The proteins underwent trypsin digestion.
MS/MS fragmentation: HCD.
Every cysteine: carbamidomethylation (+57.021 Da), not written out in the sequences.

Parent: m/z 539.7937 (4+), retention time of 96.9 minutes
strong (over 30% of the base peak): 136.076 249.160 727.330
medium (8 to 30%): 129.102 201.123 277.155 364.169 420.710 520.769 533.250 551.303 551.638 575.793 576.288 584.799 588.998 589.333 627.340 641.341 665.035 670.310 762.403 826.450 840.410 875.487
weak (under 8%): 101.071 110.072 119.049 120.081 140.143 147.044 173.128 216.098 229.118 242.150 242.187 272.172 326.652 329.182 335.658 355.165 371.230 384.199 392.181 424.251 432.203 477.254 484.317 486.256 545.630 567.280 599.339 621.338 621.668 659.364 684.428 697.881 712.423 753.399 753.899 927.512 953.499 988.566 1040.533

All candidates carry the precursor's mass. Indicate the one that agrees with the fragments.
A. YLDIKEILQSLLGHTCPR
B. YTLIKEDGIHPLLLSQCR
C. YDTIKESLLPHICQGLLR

It's A: YLDIKEILQSLLGHTCPR. Matches (b and y ions) = 26 for A, 1 for B and 1 for C.

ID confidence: 99%
Annotated peaks:
* 101.071 = Q immonium
* 110.072 = H immonium
* 136.076 = Y immonium
* 173.128 = SL-CO internal
* 201.123 = SL internal
* 216.098 = QS internal
* 229.118 = LD internal
* 242.150 = LQ internal
* 242.187 = IK internal
* 249.160 = a2
* 272.172 = y2
* 277.155 = b2
* 326.652 = y5-H2O^2
* 329.182 = LQS internal
* 335.658 = y5^2
* 355.165 = y6-H2O^2
* 364.169 = y6^2
* 371.230 = IKE internal
* 392.181 = b3
* 420.710 = y7^2
* 432.203 = y3
* 477.254 = y8^2
* 484.317 = IKEI internal
* 486.256 = DIKE internal
* 520.769 = y9^2
* 533.250 = y4
* 551.303 = y14^3
* 551.638 = y14^3 M+1
* 575.793 = y10-H2O^2
* 576.288 = y10-NH3^2
* 584.799 = y10^2
* 588.998 = y15^3
* 589.333 = y15^3 M+1
* 627.340 = y16^3
* 641.341 = y11^2
* 665.035 = y17^3
* 670.310 = y5
* 697.881 = y12^2
* 727.330 = y6
* 753.399 = y13-H2O^2
* 753.899 = y13-H2O^2 M+1
* 762.403 = b6
* 826.450 = y14^2
* 840.410 = y7
* 875.487 = b7
* 953.499 = y8
* 988.566 = b8
* 1040.533 = y9